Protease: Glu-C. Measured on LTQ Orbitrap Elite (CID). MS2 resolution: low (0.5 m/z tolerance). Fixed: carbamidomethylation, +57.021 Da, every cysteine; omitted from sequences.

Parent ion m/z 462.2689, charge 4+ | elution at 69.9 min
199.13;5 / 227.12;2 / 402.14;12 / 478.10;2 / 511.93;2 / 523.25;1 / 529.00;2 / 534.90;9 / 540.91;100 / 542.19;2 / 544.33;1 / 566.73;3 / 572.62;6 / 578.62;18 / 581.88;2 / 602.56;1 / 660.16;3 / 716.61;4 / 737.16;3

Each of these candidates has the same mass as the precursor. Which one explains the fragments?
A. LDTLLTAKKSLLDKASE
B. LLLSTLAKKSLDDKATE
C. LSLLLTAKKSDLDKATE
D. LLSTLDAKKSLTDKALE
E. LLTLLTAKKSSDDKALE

Best fit: D
Matches (b and y ions) = 2 for A, 6 for B, 4 for C, 11 for D and 6 for E.

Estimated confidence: confident, 99%
Peak assignments: 199.13 a2, 227.12 b2, 402.14 y11^3+, 478.10 y13^3+, 534.90 y15-18^3+, 540.91 y15^3+, 566.73 y10^2+, 578.62 y16^3+, 660.16 y12^2+, 716.61 y13^2+